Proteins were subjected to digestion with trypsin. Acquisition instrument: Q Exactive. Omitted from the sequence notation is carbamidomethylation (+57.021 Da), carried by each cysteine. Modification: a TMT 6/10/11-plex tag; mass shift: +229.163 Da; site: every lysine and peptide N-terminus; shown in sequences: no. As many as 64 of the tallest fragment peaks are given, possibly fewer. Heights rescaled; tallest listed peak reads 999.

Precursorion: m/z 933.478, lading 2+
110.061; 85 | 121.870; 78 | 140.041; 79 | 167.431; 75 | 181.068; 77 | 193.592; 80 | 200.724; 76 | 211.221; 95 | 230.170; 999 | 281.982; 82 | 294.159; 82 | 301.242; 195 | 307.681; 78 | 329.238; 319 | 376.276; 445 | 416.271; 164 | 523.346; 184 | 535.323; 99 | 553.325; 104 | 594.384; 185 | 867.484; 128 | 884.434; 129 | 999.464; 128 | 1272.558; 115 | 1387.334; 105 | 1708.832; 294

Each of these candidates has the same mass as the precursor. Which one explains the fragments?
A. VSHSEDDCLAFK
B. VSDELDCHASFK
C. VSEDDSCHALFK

A - VSHSEDDCLAFK.

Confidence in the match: 99%
Fragment ions: 230.170 is intact tag, 376.276 is y1+, 329.238 is b1+, 301.242 is a1+, 594.384 is y3+, 523.346 is y2+, 416.271 is b2+, 884.434 is b6+, 867.484 is y5+, 999.464 is b7+, 1272.558 is b9+, 553.325 is b3+, 535.323 is b3-H2O+